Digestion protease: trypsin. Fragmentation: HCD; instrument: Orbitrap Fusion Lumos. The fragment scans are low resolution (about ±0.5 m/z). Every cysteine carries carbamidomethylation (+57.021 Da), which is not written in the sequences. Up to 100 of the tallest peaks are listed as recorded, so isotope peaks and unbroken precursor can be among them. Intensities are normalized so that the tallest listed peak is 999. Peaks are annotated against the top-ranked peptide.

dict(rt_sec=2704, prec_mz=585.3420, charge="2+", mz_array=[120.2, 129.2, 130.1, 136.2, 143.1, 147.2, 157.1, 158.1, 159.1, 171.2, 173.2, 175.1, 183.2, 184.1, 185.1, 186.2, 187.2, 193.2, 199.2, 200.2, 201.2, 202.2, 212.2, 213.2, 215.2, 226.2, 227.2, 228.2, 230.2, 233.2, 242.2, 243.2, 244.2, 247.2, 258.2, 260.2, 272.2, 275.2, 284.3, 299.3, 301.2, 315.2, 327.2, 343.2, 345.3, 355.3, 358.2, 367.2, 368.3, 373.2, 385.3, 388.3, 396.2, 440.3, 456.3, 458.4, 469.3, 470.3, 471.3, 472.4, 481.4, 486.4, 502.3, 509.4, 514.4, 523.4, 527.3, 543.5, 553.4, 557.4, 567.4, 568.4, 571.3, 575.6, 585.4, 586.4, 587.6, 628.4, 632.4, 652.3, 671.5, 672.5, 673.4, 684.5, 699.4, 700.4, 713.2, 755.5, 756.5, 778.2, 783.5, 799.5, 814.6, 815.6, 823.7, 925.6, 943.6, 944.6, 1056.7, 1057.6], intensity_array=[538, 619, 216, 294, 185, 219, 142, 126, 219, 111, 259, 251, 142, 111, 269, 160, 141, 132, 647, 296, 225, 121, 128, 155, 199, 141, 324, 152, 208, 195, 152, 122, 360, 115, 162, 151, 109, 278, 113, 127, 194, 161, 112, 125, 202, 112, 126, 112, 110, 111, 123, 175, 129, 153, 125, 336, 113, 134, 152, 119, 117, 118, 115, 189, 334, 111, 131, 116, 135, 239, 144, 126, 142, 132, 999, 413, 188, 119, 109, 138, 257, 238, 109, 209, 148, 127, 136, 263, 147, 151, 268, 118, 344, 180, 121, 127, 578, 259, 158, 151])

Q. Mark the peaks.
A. y(1)-H2O 129.2, y(1) 147.2, a(2) 199.2, y(2)-H2O 226.2, b(2) 227.2, y(2) 244.2, y(3)-H2O 327.2, y(3) 345.3, y(4)-H2O 440.3, y(4) 458.4, b(4) 471.3, y(5)-H2O 553.4, y(5) or a(6) 571.3, y(6) 628.4, y(7) 699.4, y(8) 814.6, y(8) isotope 815.6, y(9)-H2O 925.6, y(9) 943.6, y(9) isotope 944.6, y(10) 1056.7

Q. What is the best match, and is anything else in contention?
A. {"ILEDAGILTPK": "99%"}

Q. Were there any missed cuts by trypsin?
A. Zero.

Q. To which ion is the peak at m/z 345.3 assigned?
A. Assignment for m/z 345.3: y(3), i.e. the last 3 residues (TPK), charge 1+.

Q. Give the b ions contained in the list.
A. b2 and b4.